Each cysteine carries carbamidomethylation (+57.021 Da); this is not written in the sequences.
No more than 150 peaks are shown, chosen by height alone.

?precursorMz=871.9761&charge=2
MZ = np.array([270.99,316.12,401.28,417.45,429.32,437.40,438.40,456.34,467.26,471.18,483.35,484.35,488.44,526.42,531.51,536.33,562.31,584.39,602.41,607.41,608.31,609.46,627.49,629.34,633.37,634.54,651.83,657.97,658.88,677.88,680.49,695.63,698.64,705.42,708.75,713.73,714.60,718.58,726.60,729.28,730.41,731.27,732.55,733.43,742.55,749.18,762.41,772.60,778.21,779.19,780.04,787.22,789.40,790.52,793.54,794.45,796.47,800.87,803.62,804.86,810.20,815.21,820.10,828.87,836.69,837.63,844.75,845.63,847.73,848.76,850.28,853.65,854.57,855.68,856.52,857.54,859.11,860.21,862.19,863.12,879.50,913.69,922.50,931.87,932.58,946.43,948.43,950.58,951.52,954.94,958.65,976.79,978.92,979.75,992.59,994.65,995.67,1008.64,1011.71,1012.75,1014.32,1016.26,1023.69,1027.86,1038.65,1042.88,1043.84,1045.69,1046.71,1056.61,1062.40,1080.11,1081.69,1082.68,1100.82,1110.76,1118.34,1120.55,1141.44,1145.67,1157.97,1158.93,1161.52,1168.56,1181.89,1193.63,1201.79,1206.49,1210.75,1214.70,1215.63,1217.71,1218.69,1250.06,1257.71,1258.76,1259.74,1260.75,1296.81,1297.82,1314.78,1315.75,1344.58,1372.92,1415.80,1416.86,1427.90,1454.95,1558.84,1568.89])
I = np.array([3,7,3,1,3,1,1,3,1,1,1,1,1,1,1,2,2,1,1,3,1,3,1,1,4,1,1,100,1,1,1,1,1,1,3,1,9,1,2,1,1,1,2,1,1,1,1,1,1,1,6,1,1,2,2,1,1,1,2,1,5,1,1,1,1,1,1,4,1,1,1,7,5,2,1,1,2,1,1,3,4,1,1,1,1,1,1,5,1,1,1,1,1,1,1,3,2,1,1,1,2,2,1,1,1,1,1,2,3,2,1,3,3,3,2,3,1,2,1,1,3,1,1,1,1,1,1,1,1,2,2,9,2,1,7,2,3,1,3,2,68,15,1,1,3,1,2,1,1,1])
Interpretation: AIMLPPGLAFVAYSHR
How sure: almost certain, 99%
Other candidates: -
Matched intensity: 58%
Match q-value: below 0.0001
Protein: Aminotransferase, class V (NWMN_1616, A0A0H3K8Z8)
Residues: 196-211
Matched peaks: 316.12 b3, 401.28 a4, 429.32 b4, 562.31 y4, 609.46 y11^2, 633.37 y5, 634.54 y5 isotope, 657.97 y12^2, 714.60 y13^2, 732.55 y6, 733.43 y6 isotope, 780.04 y14^2, 863.12 parent-H2O^2, 879.50 y7, 950.58 y8, 951.52 y8 isotope, 1045.69 y9-H2O, 1046.71 y9-NH3, 1110.76 b11, 1120.55 y10, 1217.71 y11, 1218.69 y11 isotope, 1296.81 y12-H2O, 1297.82 y12-H2O isotope, 1314.78 y12, 1315.75 y12 isotope

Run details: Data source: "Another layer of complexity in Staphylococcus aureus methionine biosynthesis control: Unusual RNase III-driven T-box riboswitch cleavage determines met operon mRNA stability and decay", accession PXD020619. The origin of the sample is Staphylococcus aureus subsp. aureus str. Newman. Recorded for this sample: strain: Newman; material: cells; medium: chemically defined medium without methionine; treatment: methionine addition after methionine deprivation; dose: 10 mM methionine; time: 240 min after methionine addition; method: Orbitrap Elite, label-free. Cleaved with trypsin. Fragmentation was carried out by CID. Expect fragment mass errors of up to 0.5 m/z.